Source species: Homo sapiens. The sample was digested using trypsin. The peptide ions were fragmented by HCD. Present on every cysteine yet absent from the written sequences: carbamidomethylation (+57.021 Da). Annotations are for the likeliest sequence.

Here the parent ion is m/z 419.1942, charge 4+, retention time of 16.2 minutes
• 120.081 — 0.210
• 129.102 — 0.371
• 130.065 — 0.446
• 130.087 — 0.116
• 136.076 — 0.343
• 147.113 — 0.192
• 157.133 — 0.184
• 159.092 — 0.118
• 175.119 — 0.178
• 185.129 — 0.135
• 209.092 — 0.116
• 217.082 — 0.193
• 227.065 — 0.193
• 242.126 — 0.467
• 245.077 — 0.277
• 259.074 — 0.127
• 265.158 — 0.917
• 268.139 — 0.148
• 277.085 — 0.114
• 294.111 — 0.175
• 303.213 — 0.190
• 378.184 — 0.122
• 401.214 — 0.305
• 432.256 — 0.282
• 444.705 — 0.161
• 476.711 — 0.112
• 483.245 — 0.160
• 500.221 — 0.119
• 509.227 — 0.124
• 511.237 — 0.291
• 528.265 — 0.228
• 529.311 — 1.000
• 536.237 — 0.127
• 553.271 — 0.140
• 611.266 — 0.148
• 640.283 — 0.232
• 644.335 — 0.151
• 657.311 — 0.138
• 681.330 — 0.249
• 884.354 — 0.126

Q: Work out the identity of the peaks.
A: 147.113 -> y1 +K, 303.213 -> y2 +R, 432.256 -> y3 +E, 529.311 -> y4 +P, 265.158 -> y4^2, 644.335 -> y5 +D, 444.705 -> y7^2 +DE, 509.227 -> y8^2 +E, 528.265 -> b4, 657.311 -> b5 +E, 129.102 -> y1-H2O, 130.087 -> y1-NH3, 378.184 -> y6-H2O^2, 500.221 -> y8-H2O^2, 268.139 -> b2-NH3, 511.237 -> b4-NH3, 640.283 -> b5-NH3, 884.354 -> b7-NH3, 217.082 -> int ED-CO, 227.065 -> int ED-H2O, 245.077 -> int ED, 159.092 -> imm W

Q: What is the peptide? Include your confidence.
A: QRGWEEDEDPERK, 99%